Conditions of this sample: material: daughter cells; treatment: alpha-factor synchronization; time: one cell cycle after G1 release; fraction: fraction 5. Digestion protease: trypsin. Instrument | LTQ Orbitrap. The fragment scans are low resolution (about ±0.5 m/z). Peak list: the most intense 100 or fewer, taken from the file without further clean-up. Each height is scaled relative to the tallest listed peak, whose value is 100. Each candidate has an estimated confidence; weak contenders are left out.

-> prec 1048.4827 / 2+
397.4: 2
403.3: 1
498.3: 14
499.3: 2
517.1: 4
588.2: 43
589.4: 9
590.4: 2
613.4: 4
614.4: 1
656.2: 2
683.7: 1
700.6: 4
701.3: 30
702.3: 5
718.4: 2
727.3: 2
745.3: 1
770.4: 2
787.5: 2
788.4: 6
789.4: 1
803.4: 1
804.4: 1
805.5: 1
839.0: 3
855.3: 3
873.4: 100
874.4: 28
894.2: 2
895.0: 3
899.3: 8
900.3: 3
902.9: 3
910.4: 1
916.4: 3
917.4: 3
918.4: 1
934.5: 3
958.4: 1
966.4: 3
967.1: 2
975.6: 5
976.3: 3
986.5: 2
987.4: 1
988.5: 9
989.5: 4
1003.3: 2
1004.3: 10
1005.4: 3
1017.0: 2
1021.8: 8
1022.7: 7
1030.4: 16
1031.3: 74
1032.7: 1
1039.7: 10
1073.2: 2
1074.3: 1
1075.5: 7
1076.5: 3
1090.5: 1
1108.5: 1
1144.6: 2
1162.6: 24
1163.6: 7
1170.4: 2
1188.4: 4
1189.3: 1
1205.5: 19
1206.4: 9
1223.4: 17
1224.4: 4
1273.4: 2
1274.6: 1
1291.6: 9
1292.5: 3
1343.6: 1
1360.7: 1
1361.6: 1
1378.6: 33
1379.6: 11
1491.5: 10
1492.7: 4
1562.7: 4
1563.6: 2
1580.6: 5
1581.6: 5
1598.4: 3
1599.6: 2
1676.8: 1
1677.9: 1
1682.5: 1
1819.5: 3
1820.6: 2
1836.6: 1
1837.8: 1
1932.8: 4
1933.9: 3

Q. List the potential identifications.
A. QYQNALSESSDPYDTHLK
Estimated probability: 99%

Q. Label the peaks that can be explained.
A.
498.3	y(4)
613.4	y(5)
873.4	y(7)
988.5	y(8)
1075.5	y(9)
1162.6	y(10)
1291.6	y(11)
1378.6	y(12)
1491.5	y(13)
1562.7	y(14)
839.0	y(15)++
902.9	y(16)++
718.4	b(6)
934.5	b(8)
1223.4	b(11)
855.3	y(7)-H2O
517.1	b(4)-NH3
588.2	b(5)-NH3
701.3	b(6)-NH3
788.4	b(7)-NH3
916.4	b(8)-H2O
917.4	b(8)-NH3
1004.3	b(9)-NH3
1205.5	b(11)-H2O
1580.6	b(14)-H2O
1932.8	b(17)-NH3
1039.7	precursor-H2O++
499.3	y(4) isotope
614.4	y(5) isotope
702.3	b(6)-NH3 isotope
789.4	b(7)-NH3 isotope
874.4	y(7) isotope
918.4	b(8)-NH3 isotope
989.5	y(8) isotope
1005.4	b(9)-NH3 isotope
1076.5	y(9) isotope
1163.6	y(10) isotope
1206.4	b(11)-H2O isotope
1224.4	b(11) isotope
1379.6	y(12) isotope
1492.7	y(13) isotope
1563.6	y(14) isotope
1933.9	b(17)-NH3 isotope

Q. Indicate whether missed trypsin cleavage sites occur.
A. No, none.

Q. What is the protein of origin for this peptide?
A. Small ribosomal subunit protein mS27 (MRP13, P12686), residues 303 to 320.

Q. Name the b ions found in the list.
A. b6, b8 and b11.